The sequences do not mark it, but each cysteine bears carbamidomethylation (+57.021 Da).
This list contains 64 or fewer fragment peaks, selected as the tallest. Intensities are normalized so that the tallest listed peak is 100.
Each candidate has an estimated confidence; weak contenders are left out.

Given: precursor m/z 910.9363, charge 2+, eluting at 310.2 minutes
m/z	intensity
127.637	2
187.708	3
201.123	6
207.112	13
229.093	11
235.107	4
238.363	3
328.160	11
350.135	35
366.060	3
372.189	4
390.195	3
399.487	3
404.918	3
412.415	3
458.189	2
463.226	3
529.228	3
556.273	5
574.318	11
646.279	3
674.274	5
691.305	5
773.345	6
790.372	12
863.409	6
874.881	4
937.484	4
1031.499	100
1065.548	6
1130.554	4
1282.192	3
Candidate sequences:
* SFDINNVPASSDAIENK (99%)
Modified residues: none
Chemical formula: C77H121N21O30
Calculated mass: 1819.8588 Da
Explained intensity: 80%
Backbone bonds with an ion: 7 of 16
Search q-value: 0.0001
Order taken from the database: S1-F2, I4-N6, P8-A9, S10-D12, A13-I14, E15-K17
Interpreted peaks: 1031.499 (y10) | 350.135 (b3) | 207.112 (a2) | 790.372 (b7) | 328.160 (internal NNV) | 229.093 (internal NN) | 574.318 (y5) | 863.409 (y8) | 773.345 (b7-NH3) | 691.305 (b6) | 674.274 (b6-NH3) | 235.107 (b2) | 372.189 (y3-H2O) | 390.195 (y3) | 529.228 (internal PASSDA) | 458.189 (internal PASSD)

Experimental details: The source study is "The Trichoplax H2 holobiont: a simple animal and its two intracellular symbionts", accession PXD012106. Sample origin: Trichoplax sp. H2. Sample details: material: whole animals. enzyme=trypsin. The instrument was Q Exactive, and the fragmentation method was HCD.